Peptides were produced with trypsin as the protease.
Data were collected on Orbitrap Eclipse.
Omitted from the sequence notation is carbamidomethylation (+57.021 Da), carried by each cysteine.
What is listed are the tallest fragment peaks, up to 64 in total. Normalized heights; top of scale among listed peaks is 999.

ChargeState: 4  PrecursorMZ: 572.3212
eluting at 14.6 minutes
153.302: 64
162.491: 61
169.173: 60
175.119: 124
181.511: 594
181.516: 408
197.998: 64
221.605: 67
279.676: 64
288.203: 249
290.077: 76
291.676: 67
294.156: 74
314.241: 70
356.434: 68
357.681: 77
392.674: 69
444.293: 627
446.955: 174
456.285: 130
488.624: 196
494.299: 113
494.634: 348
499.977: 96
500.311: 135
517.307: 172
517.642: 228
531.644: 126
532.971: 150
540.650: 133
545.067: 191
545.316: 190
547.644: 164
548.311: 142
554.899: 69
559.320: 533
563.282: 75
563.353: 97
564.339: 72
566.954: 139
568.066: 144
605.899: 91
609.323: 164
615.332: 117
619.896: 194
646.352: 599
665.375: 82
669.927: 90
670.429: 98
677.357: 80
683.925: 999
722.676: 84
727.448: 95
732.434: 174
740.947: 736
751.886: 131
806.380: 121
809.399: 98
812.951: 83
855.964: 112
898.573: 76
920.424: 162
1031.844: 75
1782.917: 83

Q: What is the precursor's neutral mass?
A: The neutral mass is 2285.256 Da, from (m/z − 1.00728) × 4.

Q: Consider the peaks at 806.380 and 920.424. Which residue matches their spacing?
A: gap=114.044; residue=asparagine (N); residue mass=114.043

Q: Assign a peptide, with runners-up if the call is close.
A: VGHPVRRPLLLQNCSDGVLR
Reliability: near certain

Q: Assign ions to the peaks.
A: 683.925 is b12²⁺, 740.947 is b13²⁺, 444.293 is y4, 646.352 is y6, 559.320 is y5, 288.203 is y2, 619.896 is b11²⁺, 732.434 is b13-NH3²⁺, 547.644 is b14³⁺, 920.424 is y8, 568.066 is p-NH3⁴⁺, 456.285 is b12³⁺, 175.119 is y1, 806.380 is y7, 494.299 is b13³⁺, 855.964 is b15-NH3²⁺, 563.353 is b10²⁺, 294.156 is b3

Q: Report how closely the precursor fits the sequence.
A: theoretical_mz=572.3207; error=+0.8 ppm.